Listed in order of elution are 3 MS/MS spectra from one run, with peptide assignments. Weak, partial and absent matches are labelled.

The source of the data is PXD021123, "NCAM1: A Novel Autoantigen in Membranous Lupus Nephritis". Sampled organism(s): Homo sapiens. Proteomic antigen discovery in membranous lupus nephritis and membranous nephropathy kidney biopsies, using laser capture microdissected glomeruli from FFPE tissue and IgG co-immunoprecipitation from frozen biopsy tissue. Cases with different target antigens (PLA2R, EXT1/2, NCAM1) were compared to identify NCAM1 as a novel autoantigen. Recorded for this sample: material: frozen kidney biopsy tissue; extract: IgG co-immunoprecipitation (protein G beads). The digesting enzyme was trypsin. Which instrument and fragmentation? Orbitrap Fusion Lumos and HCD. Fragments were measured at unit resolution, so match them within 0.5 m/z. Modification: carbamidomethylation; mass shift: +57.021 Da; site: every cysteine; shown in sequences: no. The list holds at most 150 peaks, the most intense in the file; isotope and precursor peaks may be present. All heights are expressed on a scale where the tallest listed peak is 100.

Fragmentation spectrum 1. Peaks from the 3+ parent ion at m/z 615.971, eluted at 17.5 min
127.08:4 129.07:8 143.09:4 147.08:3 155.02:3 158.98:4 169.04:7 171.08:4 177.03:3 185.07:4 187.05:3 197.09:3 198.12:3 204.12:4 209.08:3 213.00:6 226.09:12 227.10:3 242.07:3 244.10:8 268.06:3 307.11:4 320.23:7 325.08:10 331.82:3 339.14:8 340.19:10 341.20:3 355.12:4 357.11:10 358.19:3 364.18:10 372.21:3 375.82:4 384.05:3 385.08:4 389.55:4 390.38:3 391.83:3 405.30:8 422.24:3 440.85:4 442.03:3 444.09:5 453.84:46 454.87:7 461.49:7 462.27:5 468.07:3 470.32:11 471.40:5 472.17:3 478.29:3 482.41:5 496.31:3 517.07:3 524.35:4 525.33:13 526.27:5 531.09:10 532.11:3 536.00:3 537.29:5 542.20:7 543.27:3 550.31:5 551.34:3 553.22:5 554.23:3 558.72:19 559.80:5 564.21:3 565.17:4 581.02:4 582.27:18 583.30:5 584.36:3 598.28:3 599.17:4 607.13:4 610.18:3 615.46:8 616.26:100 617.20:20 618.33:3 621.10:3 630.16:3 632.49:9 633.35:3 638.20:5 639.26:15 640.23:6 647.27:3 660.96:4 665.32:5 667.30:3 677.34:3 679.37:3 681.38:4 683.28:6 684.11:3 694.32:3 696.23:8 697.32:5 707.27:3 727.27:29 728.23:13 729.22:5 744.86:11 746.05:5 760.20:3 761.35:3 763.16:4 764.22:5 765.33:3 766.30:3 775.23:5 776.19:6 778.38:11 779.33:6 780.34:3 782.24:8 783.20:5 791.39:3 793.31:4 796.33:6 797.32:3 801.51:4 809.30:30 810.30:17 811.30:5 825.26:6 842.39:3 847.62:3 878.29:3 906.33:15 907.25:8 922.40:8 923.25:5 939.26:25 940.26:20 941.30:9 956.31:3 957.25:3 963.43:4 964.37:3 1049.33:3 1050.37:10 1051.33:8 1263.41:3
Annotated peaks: 147.08 (y1); 158.98 (b2); 204.12 (y2); 244.10 (a3); 320.23 (y7++); 355.12 (y4-NH3); 372.21 (y4); 385.08 (b4); 405.30 (y9++); 453.84 (y10++); 482.41 (y11++); 542.20 (y6); 543.27 (y6 isotope); 582.27 (y13++); 639.26 (y7); 640.23 (y7 isotope); 683.28 (b8); 684.11 (b8 isotope); 696.23 (y8); 796.33 (b9); 797.32 (b9 isotope); 809.30 (y9); 810.30 (y9 isotope); 906.33 (y10); 907.25 (y10 isotope); 963.43 (y11); 1050.37 (y12); 1051.33 (y12 isotope)
Putative peptide: TGP[Oxidation]P[Oxidation]GPSGISGPP[Oxidation]GPP[Oxidation]GPAGK
ID confidence: low, 60%
Alternatives: TGPP[Oxidation]GP[Oxidation]SGISGPP[Oxidation]GPP[Oxidation]GPAGK (very low, 5%); another sequence or form (very low, 35%)
Same sequence; the site is what is uncertain.
Observed mass: 1844.891 Da

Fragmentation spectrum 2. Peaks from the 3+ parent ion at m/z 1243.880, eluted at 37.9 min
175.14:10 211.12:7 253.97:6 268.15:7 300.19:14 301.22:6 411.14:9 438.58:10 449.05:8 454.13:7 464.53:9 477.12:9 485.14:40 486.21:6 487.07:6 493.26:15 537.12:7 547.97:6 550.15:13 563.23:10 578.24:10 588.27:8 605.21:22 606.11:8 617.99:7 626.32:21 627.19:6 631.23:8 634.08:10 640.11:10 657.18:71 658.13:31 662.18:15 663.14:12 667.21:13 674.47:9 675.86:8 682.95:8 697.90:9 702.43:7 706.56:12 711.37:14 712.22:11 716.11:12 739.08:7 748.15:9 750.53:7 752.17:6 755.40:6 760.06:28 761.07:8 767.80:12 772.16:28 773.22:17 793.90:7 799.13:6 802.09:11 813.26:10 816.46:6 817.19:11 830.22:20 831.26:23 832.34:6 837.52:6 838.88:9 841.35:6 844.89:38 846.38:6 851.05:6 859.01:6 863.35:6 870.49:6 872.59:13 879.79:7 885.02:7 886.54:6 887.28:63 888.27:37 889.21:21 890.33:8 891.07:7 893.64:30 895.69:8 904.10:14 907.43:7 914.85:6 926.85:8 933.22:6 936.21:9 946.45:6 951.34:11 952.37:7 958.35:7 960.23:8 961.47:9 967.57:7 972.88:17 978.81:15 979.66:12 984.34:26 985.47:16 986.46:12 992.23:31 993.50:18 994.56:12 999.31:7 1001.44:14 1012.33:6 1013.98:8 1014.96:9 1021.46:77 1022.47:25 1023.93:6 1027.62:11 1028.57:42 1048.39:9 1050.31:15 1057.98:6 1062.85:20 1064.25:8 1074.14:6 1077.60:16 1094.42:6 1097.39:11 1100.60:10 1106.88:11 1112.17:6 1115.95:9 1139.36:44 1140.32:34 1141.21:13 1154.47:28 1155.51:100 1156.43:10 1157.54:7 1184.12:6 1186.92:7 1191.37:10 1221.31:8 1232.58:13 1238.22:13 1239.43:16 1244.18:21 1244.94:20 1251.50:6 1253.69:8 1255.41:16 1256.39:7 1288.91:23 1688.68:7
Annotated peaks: 175.14 (y1); 477.12 (b5); 485.14 (y3); 486.21 (y3 isotope); 605.21 (b6); 606.11 (b6 isotope); 626.32 (b14++); 640.11 (y5-NH3); 657.18 (y5); 658.13 (y5 isotope); 662.18 (b7); 682.95 (b15++); 711.37 (b16++); 772.16 (y6); 773.22 (y6 isotope); 813.26 (b9-NH3); 816.46 (b18++); 830.22 (b9); 844.89 (b19++); 887.28 (b10); 888.27 (b10 isotope); 893.64 (b20++); 972.88 (y18++); 978.81 (b22++); 984.34 (b11); 985.47 (b11 isotope); 992.23 (y8); 1012.33 (y19-H2O++); 1021.46 (y19++); 1050.31 (y20++); 1097.39 (b12); 1106.88 (y21++); 1139.36 (y9); 1140.32 (y9 isotope); 1154.47 (b13); 1251.50 (b14); 1288.91 (y25++); 1688.68 (b19)
Putative peptide: GPQGHQGPAGPP[Oxidation]GPP[Oxidation]GPP[Oxidation]GPP[Oxidation]GVSGGGYDFGYDGDFYR
ID confidence: moderate, 65%
Alternatives: another sequence or form (very low, 35%)
Observed mass: 3728.618 Da

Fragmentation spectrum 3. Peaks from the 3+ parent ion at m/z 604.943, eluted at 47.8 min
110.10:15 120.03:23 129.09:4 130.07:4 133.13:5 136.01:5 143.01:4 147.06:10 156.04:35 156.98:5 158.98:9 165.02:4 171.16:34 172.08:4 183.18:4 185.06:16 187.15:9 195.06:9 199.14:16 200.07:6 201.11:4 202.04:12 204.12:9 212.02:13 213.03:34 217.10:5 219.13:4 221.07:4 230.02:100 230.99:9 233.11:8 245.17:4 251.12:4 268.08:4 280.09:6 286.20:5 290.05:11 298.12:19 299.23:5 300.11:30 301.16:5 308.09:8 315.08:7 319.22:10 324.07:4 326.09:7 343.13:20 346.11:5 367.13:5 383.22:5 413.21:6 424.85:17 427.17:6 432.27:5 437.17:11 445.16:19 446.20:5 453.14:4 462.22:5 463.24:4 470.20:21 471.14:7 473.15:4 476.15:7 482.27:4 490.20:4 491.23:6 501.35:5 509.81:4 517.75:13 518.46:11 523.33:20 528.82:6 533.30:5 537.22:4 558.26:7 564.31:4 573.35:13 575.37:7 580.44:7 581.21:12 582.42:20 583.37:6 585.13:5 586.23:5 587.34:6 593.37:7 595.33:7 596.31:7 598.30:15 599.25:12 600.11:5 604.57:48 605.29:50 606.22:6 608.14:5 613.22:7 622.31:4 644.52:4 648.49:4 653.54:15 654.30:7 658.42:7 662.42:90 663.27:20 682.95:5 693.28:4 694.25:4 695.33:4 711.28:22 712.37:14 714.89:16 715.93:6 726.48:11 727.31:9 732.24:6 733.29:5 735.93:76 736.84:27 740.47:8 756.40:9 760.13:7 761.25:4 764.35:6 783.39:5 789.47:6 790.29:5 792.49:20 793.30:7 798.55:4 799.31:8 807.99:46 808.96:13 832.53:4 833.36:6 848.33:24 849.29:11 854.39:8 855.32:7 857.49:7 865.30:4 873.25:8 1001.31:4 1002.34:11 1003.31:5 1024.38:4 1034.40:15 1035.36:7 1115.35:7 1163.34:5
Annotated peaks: 110.10 (imm. H); 120.03 (imm. F); 156.04 (y1); 158.98 (imm. W); 195.06 (y2-H2O); 202.04 (a2); 212.02 (b2-H2O); 213.03 (y2); 230.02 (b2); 300.11 (y3); 315.08 (a3); 343.13 (b3); 413.21 (y4); 424.85 (y8++); 470.20 (y5); 471.14 (y5 isotope); 473.15 (b4-NH3); 490.20 (b4); 517.75 (y9++); 573.35 (y10-H2O++); 581.21 (y6-NH3); 582.42 (y10++); 598.30 (y6); 662.42 (y11++); 711.28 (y7); 735.93 (y12++); 792.49 (y13++); 848.33 (y8); 1034.40 (y9); 1035.36 (y9 isotope)
Putative peptide: DNLFCEWHLQGLSGH
ID confidence: very high, 99%
Share of listed intensity explained: 41%; From protein: Cubilin (CUBN, O60494); Observed mass: 1811.807 Da; Peptide ends: one end was not made by the enzyme; Order taken from the database: D1-N2